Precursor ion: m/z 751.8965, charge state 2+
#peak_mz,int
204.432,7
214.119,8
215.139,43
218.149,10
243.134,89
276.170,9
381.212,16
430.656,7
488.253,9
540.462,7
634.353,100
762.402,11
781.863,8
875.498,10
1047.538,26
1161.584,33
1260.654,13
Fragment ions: 218.149 is y2; 381.212 is y3; 634.353 is y6; 875.498 is y8; 1047.538 is y10; 1161.584 is y11; 1260.654 is y12; 243.134 is b2; 215.139 is a2; 214.119 is internal-VN
Best hit: IEVNGDLQPGVYAK
ID confidence: 99%
Molecular formula: C67H107N17O22 | Intensity explained: 86% | Bond coverage: 7 of 13 | Residues whose order the peaks leave open: I1-E2, G5-D6, L7-Q8, P9-V11, A13-K14

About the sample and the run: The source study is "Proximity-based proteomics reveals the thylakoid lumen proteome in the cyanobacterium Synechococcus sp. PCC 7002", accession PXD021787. The study's record names Synechococcus sp. and Picosynechococcus sp. PCC 7002. The sample: strain: PCC 7002; material: cells; medium: A+ medium, 37 °C, continuous light; treatment: biotin-phenol 2.5 mM 30 min then H2O2 10 mM 1 min (APEX2 labelling); extract: streptavidin enrichment of biotinylated proteins, on-bead trypsin digest. The protease used was trypsin. Acquired on Q Exactive HF-X. Charge deconvolution was applied to those fragments whose charge was readable.